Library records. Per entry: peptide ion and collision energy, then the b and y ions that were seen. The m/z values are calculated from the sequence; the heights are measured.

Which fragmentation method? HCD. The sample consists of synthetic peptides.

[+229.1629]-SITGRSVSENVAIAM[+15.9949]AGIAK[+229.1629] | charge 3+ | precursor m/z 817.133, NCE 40
317.202 ... 13 <b1>
372.732 ... 4 <b5^2+>
376.276 ... 77 <y1>
430.286 ... 7 <b2>
447.313 ... 66 <y2>
509.298 ... 3 <b8^2+>
531.334 ... 7 <b3>
573.819 ... 24 <b9^2+>
588.355 ... 3 <b4>
617.418 ... 38 <y4>
630.841 ... 73 <b10^2+>
680.375 ... 56 <b11^2+>
688.456 ... 39 <y5>
715.894 ... 100 <b12^2+>
716.905 ... 21 <y12^2+>
744.457 ... 6 <b5>
772.436 ... 31 <b13^2+>
807.954 ... 24 <b14^2+>
835.491 ... 4 <y6>
881.472 ... 3 <b15^2+>
906.528 ... 5 <y7>
931.522 ... 4 <y16^2+>
945.501 ... 3 <b17^2+>
1146.632 ... 8 <b9>
1260.675 ... 13 <b10>
1359.743 ... 6 <b11>
1430.780 ... 12 <b12>

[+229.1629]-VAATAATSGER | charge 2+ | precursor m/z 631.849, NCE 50
175.119 ... 100 <y1>
304.162 ... 6 <y2>
329.239 ... 74 <b1>
361.183 ... 14 <y3>
400.276 ... 55 <b2>
448.215 ... 16 <y4>
471.313 ... 48 <b3>
549.263 ... 6 <y5>
572.361 ... 58 <b4>
620.300 ... 9 <y6>
643.398 ... 47 <b5>
691.337 ... 12 <y7>
714.435 ... 18 <b6>
792.385 ... 6 <y8>
863.422 ... 6 <y9>
934.459 ... 14 <y10>

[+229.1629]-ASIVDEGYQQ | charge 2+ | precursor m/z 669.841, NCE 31
147.076 ... 100 <y1>
275.135 ... 22 <y2>
301.207 ... 5 <b1>
388.239 ... 9 <b2>
438.198 ... 1 <y3>
501.323 ... 29 <b3>
600.392 ... 36 <b4>
715.419 ... 56 <b5>
844.461 ... 29 <b6>
901.483 ... 92 <b7>
1192.605 ... 18 <b9>

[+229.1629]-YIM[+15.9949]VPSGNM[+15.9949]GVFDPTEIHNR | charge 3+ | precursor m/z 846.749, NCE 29
289.162 ... 10 <y2>
426.221 ... 20 <y3>
433.728 ... 60 <y7^2+>
491.241 ... 10 <y8^2+>
539.305 ... 20 <y4>
564.775 ... 10 <y9^2+>
653.353 ... 20 <b3>
752.421 ... 100 <b4>
866.448 ... 100 <y7>
893.912 ... 20 <y16^2+>
936.506 ... 10 <b6>
981.475 ... 40 <y8>
1107.571 ... 20 <b8>
1128.543 ... 70 <y9>
1284.633 ... 20 <y11>
1672.791 ... 10 <b13>

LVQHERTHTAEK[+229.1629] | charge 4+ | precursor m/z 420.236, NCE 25
213.160 ... 12 <b2>
339.205 ... 5 <y4^2+>
368.197 ... 11 <b9^3+>
376.276 ... 21 <y1>
391.876 ... 4 <b10^3+>
434.890 ... 2 <b11^3+>
446.576 ... 24 <y9^3+>
489.262 ... 63 <y10^3+>
501.267 ... 12 <b8^2+>
505.318 ... 44 <y2>
522.285 ... 100 <y11^3+>
536.309 ... 4 <y7^2+>
551.791 ... 4 <b9^2+>
576.355 ... 23 <y3>
587.310 ... 4 <b10^2+>
600.830 ... 13 <y8^2+>
669.360 ... 19 <y9^2+>
677.403 ... 7 <y4>

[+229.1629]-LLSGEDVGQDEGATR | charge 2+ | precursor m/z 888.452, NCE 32
175.119 ... 25 <y1>
276.167 ... 5 <y2>
343.254 ... 79 <b1>
347.204 ... 3 <y3>
404.225 ... 44 <y4>
456.338 ... 49 <b2>
533.268 ... 100 <y5>
543.370 ... 23 <b3>
600.392 ... 7 <b4>
648.295 ... 6 <y6>
729.434 ... 15 <b5>
776.353 ... 3 <y7>
833.375 ... 16 <y8>
844.461 ... 71 <b6>
932.443 ... 57 <y9>
943.530 ... 18 <b7>
1000.551 ... 6 <b8>
1047.470 ... 10 <y10>
1128.610 ... 6 <b9>
1176.513 ... 3 <y11>
1233.534 ... 12 <y12>
1243.637 ... 26 <b10>
1320.566 ... 24 <y13>
1372.679 ... 8 <b11>
1429.701 ... 2 <b12>
1433.650 ... 23 <y14>
1500.738 ... 3 <b13>
1601.786 ... 4 <b14>

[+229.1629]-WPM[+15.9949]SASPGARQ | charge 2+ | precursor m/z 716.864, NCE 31
147.076 ... 6 <y1>
303.178 ... 1 <y2>
416.250 ... 100 <b1>
509.243 ... 14 <y10^2+>
528.289 ... 10 <y5>
615.321 ... 4 <y6>
643.829 ... 19 <b10^2+>
660.338 ... 2 <b3>
686.358 ... 7 <y7>
773.390 ... 7 <y8>
818.407 ... 4 <b5>
905.439 ... 9 <b6>
1017.478 ... 44 <y10>
1130.550 ... 2 <b9>

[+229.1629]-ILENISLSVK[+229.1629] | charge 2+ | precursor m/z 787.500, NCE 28
343.254 ... 100 <b1>
376.276 ... 87 <y1>
456.338 ... 45 <b2>
475.344 ... 21 <y2>
562.376 ... 60 <y3>
585.381 ... 50 <b3>
675.460 ... 26 <y4>
699.424 ... 44 <b4>
762.492 ... 93 <y5>
812.508 ... 70 <b5>
875.576 ... 18 <y6>
899.540 ... 26 <b6>
989.619 ... 44 <y7>
1012.624 ... 28 <b7>
1099.656 ... 22 <b8>
1118.662 ... 35 <y8>
1198.724 ... 14 <b9>
1231.746 ... 66 <y9>

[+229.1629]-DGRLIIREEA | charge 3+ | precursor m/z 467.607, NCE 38
279.664 ... 54 <b3^2+>
336.206 ... 10 <b4^2+>
345.197 ... 79 <b1>
392.748 ... 52 <b5^2+>
402.219 ... 12 <b2>
449.290 ... 23 <b6^2+>
504.241 ... 15 <y4>
528.812 ... 100 <y9^2+>
617.325 ... 50 <y5>
730.409 ... 31 <y6>
843.493 ... 22 <y7>
897.572 ... 3 <b6>

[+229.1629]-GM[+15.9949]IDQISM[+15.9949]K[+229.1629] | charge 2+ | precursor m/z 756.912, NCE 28
287.192 ... 18 <b1>
376.276 ... 44 <y1>
434.227 ... 20 <b2>
523.311 ... 12 <y2>
547.311 ... 15 <b3>
610.343 ... 43 <y3>
662.338 ... 100 <b4>
723.427 ... 12 <y4>
790.397 ... 14 <b5>
851.486 ... 49 <y5>
903.481 ... 20 <b6>
966.513 ... 10 <y6>
990.513 ... 5 <b7>
1079.597 ... 4 <y7>
1137.548 ... 3 <b8>

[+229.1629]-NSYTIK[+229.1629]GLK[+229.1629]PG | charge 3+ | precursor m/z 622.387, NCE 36
173.092 ... 30 <y2>
344.213 ... 50 <b1>
431.245 ... 35 <b2>
529.360 ... 60 <y6^2+>
530.350 ... 55 <y3>
583.353 ... 100 <b6^2+>
585.902 ... 23 <y7^2+>
594.308 ... 38 <b3>
611.863 ... 38 <b7^2+>
636.426 ... 38 <y8^2+>
643.434 ... 10 <y4>
668.405 ... 63 <b8^2+>
695.356 ... 45 <b4>
700.456 ... 68 <y5>
717.958 ... 35 <y9^2+>
761.474 ... 55 <y10^2+>
808.440 ... 20 <b5>

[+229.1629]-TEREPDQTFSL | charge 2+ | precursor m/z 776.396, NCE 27
132.102 ... 1 <y1>
219.134 ... 11 <y2>
331.218 ... 4 <b1>
366.202 ... 5 <y3>
460.260 ... 8 <b2>
467.250 ... 1 <y4>
479.246 ... 100 <b6^2+>
543.275 ... 13 <b7^2+>
593.799 ... 22 <b8^2+>
595.309 ... 14 <y5>
616.362 ... 4 <b3>
667.333 ... 61 <b9^2+>
710.849 ... 63 <b10^2+>
745.404 ... 17 <b4>
807.388 ... 8 <y7>
936.431 ... 2 <y8>
957.484 ... 18 <b6>
1085.542 ... 4 <b7>
1092.532 ... 4 <y9>
1186.590 ... 4 <b8>
1221.575 ... 3 <y10>
1333.659 ... 3 <b9>